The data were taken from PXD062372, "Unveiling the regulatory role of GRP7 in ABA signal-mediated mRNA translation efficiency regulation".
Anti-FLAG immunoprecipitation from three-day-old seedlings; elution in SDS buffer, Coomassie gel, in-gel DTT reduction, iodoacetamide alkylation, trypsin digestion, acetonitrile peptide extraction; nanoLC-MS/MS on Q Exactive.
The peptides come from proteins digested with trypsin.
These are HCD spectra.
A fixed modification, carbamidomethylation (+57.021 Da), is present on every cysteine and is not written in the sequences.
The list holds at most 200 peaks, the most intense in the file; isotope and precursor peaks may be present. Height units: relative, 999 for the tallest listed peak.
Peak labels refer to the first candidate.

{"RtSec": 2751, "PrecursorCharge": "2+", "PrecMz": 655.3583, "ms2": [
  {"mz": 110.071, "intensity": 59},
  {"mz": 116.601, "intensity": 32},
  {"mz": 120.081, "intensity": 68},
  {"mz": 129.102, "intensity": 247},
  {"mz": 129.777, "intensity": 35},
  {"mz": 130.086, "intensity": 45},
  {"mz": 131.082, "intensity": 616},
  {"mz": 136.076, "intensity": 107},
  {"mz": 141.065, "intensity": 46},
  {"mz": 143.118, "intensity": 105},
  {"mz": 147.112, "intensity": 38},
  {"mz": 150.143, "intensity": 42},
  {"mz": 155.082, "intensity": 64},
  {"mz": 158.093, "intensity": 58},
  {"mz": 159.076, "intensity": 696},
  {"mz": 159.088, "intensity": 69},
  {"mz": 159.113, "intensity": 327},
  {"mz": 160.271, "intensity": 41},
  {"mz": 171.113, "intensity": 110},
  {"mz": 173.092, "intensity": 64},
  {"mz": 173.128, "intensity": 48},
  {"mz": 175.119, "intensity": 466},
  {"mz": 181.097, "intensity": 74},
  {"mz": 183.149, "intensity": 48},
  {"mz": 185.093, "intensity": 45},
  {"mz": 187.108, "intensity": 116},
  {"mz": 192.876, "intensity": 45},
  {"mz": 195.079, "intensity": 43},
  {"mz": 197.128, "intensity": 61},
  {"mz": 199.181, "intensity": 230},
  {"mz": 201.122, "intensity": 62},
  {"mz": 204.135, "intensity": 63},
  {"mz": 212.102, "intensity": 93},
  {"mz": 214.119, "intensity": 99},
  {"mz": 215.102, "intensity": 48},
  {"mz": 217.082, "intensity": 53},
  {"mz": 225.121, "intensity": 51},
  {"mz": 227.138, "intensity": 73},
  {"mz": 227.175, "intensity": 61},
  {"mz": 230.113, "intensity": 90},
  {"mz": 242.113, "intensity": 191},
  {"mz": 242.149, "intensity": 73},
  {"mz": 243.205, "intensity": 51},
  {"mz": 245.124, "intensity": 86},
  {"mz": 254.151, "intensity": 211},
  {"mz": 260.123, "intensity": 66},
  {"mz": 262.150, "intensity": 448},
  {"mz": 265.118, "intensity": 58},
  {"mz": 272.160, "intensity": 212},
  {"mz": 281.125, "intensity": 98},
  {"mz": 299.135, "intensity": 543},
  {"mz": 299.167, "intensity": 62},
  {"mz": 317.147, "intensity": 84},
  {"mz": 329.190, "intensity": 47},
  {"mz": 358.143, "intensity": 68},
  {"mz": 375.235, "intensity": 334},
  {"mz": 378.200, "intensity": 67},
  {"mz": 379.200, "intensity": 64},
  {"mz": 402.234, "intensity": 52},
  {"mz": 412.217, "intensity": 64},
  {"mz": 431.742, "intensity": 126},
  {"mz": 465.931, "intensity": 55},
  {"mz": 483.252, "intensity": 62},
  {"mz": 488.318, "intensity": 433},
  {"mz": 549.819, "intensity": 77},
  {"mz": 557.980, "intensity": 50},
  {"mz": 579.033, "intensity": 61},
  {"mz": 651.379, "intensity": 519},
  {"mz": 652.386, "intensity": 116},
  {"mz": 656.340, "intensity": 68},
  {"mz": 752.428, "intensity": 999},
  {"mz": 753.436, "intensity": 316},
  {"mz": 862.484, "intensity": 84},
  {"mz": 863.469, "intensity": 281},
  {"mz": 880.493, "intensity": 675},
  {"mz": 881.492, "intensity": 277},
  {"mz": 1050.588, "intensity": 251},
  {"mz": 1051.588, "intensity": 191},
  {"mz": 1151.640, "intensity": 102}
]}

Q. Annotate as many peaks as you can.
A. 175.119 = y1, 262.150 = y2, 375.235 = y3, 488.318 = y4, 651.379 = y5, 752.428 = y6, 880.493 = y7, 1050.588 = y9, 1151.640 = y10, 159.076 = b2, 260.123 = b3, 317.147 = b4, 158.093 = y1-NH3, 245.124 = y2-NH3, 862.484 = y7-H2O, 863.469 = y7-NH3, 431.742 = y7-H2O(2+), 141.065 = b2-H2O, 242.113 = b3-H2O, 299.135 = b4-H2O, 412.217 = b5-H2O, 131.082 = a2, 143.118 = internal GL-CO, 155.082 = internal AT-H2O, 171.113 = internal GL, 173.092 = internal AT, 173.128 = internal LS-CO, 199.181 = internal LL-CO, 201.122 = internal LS, 212.102 = internal QT-H2O, 227.175 = internal LL, 230.113 = internal QT, 242.149 = internal LQ, 254.151 = internal TGL-H2O, 265.118 = internal TY, 272.160 = internal TGL, 378.200 = internal TYL, 136.076 = imm Y, 652.386 = y5 13C, 753.436 = y6 13C, 881.492 = y7 13C, 1051.588 = y9 13C

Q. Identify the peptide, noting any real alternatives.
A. SATGLQTYLLSR (0.99)

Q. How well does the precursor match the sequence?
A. With a calculated m/z of 655.3592, the error comes to -1.3 ppm.